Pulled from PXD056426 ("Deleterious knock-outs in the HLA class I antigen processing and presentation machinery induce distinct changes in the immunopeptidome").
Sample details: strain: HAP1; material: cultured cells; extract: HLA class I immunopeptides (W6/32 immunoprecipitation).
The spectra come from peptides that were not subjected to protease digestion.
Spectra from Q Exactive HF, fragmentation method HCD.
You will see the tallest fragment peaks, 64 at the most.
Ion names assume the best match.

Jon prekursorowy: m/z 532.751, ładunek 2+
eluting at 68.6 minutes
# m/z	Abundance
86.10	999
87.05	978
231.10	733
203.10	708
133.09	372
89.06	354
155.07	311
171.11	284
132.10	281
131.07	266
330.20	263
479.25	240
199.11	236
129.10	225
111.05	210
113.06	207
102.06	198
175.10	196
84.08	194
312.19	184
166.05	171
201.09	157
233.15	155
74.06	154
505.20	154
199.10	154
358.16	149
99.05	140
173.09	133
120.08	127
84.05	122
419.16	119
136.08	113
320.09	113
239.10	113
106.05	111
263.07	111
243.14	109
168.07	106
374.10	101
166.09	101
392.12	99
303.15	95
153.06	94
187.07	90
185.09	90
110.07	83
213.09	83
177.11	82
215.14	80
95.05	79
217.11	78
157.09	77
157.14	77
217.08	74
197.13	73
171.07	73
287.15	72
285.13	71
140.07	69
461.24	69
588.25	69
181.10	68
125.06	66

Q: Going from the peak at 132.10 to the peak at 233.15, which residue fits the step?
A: Between the peaks lies a gap of 101.05, matching threonine (T), for which the residue mass is 101.05.

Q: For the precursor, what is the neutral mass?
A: From (m/z − 1.00728) × 2 we get 1063.487 Da.

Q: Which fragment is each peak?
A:
74.06	a1+
84.05	imm E-H2O
86.10	imm L/I
102.06	imm E
132.10	y1+
203.10	a2+
213.09	b2-H2O+
215.14	y2-H2O+
231.10	b2+
233.15	y2+
312.19	y3-H2O+
330.20	y3+
358.16	int IED
374.10	int EDM[+15.9949]-H2O
392.12	int EDM[+15.9949]
505.20	int IEDM[+15.9949]
588.25	b5+

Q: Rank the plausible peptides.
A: {"TEIEDM[+15.9949]PTL": 0.99}